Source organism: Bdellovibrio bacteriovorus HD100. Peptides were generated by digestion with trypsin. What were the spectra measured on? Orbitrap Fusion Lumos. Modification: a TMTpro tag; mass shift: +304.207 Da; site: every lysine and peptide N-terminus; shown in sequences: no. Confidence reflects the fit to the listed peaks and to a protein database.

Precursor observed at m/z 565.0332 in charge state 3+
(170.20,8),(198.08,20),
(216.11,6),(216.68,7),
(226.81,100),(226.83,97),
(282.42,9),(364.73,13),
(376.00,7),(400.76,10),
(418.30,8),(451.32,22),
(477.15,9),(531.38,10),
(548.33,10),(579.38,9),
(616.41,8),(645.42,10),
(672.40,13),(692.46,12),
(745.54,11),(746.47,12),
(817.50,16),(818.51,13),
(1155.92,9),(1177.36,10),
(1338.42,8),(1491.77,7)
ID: ILNTALALQK (confidence 99%)
Elemental formula: C65[13C]14H139N15[15N]4O20
Precursor mass error: -1.0 ppm
Matched intensity: 18%
Bonds covered: 7 of 9
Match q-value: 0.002
Source protein: PhoH-like ATPase (phoH, Q6MPT0)
Position in protein: 117-126
Organism: Bdellovibrio bacteriovorus
Residues the ladder does not order: A5-A7
Fragment ions:
  418.30 b1
  451.32 y1
  531.38 b2
  579.38 y2
  645.42 b3
  692.46 y3
  746.47 b4